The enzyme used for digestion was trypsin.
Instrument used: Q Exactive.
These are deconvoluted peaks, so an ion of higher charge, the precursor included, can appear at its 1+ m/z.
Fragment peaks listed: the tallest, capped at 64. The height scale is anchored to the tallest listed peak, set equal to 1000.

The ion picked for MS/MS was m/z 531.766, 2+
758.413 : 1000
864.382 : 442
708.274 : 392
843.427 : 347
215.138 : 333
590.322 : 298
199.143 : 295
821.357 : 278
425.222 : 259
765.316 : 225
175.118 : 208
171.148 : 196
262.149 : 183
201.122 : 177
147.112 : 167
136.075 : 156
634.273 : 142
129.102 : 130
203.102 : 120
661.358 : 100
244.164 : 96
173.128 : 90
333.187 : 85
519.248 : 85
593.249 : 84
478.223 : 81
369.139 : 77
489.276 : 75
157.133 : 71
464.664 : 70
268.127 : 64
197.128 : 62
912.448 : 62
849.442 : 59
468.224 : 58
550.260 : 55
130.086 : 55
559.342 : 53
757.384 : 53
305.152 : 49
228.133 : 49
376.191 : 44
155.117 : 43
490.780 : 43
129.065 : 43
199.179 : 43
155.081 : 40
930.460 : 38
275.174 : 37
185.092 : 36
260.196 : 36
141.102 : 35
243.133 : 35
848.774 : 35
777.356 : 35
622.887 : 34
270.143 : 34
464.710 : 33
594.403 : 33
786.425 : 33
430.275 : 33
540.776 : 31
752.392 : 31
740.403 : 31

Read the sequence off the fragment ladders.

The precursor, m/z 531.766 with charge state 2+, has neutral mass 1061.517 Da.

With water plus a proton (19.018) as the starting point, the y ladder from the C-terminus reads:
y1 175.118: +156.100 = R
y3 333.187: +158.069 = a gap (could be A + S, or G + T, in either order)
y ion 519.248: +186.061 = a gap (could be W, or A + D, or E + G, in either order)
y ion 634.273: +115.025 = D
y ion 765.316: +131.043 = M
y ion 864.382: +99.066 = V
Subtract the last y ion from the whole peptide (MH+): 198.14 = perhaps V + V

Result: <gap 198.14>VMD<gap 186.061><gap 158.069>R, incomplete where a mass is shown.

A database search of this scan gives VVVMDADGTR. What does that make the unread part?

VV weighs 198.137, for the gap of 198.14.
AD weighs 186.064, for the gap of 186.061.
GT weighs 158.069, for the gap of 158.069.
Calculated mass 1061.518 Da; observed 1061.517 Da.

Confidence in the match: secure, 99%
What each peak is:
| m/z | ion |
|---|---|
| 175.118 | y1 +R |
| 333.187 | y3 +GT |
| 519.248 | y5 +AD |
| 634.273 | y6 +D |
| 765.316 | y7 +M |
| 864.382 | y8 +V |
| 199.143 | b2 +VV |
| 171.148 | a2 |